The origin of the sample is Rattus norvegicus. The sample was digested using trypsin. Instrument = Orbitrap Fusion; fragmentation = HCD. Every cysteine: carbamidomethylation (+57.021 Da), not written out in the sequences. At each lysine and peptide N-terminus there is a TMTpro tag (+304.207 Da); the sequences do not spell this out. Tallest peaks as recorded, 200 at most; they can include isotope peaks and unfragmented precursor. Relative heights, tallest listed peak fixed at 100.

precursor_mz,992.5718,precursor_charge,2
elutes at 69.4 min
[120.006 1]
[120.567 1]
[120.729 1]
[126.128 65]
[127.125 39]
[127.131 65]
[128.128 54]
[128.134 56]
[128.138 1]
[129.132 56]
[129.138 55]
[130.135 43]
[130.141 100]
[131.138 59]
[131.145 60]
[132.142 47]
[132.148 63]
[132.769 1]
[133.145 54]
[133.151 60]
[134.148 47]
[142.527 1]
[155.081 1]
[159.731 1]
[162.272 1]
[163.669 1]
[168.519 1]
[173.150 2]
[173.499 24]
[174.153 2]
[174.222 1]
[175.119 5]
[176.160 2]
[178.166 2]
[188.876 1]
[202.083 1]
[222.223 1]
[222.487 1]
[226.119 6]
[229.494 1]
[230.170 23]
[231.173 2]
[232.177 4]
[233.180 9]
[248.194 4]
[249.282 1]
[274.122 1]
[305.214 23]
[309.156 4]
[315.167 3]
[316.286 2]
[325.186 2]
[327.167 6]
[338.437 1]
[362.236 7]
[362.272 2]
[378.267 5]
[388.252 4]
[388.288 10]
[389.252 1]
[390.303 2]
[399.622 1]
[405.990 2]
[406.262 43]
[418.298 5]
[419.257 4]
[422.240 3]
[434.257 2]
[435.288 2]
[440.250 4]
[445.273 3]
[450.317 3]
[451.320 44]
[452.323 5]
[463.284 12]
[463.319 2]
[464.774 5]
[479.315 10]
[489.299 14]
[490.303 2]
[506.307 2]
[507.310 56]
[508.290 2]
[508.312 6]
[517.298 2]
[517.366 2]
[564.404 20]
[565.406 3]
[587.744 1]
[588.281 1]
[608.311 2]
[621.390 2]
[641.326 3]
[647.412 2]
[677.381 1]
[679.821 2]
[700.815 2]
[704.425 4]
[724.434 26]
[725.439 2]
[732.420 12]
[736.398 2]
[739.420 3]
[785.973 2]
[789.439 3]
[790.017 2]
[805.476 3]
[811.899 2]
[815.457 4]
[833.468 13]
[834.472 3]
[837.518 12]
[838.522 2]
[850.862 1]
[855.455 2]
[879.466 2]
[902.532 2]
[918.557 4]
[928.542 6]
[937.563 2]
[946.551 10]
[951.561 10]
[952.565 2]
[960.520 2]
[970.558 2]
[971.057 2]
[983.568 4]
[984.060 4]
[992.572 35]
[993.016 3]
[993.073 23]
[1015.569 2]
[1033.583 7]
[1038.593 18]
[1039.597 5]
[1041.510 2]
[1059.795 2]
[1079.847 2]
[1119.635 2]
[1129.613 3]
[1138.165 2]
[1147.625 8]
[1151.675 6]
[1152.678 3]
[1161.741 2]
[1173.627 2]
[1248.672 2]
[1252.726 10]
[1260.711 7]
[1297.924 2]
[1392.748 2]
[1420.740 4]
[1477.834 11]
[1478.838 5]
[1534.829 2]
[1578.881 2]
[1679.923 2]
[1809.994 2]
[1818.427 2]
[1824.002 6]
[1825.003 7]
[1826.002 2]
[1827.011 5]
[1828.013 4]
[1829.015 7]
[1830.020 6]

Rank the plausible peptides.
  TTPQTLSNLCLK [very strong, 99%]

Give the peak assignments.
126.128: reporter, 127.125: reporter, 127.131: reporter, 128.128: reporter, 128.134: reporter, 128.138: reporter, 129.132: reporter, 129.138: reporter, 130.135: reporter, 130.141: reporter, 131.138: reporter, 131.145: reporter, 132.142: reporter, 132.148: reporter, 133.145: reporter, 133.151: reporter, 134.148: reporter, 202.083: SN internal, 226.119: PQ internal, 274.122: LC internal, 305.214: whole tag, 309.156: TPQ-H2O internal, 315.167: LSN internal, 327.167: TPQ internal, 378.267: a1, 406.262: b1, 440.250: PQTL internal, 451.320: y1, 452.323: y1 13C, 479.315: a2, 489.299: b2-H2O, 490.303: b2-H2O 13C, 507.310: b2, 508.312: b2 13C, 564.404: y2, 565.406: y2 13C, 641.326: PQTLSN internal, 704.425: a4, 724.434: y3, 725.439: y3 13C, 732.420: b4, 739.420: y10^2, 805.476: a5, 815.457: b5-H2O, 833.468: b5, 834.472: b5 13C, 837.518: y4, 838.522: y4 13C, 918.557: a6, 928.542: b6-H2O, 946.551: b6, 951.561: y5, 952.565: y5 13C, 983.568: precursor-H2O^2, 992.572: precursor^2, 993.073: precursor^2 13C, 1015.569: b7-H2O, 1033.583: b7, 1038.593: y6, 1039.597: y6 13C, 1119.635: a8, 1129.613: b8-H2O, 1147.625: b8, 1151.675: y7, 1152.678: y7 13C, 1252.726: y8, 1260.711: b9, 1392.748: a10, 1420.740: b10, 1477.834: y10, 1478.838: y10 13C, 1578.881: y11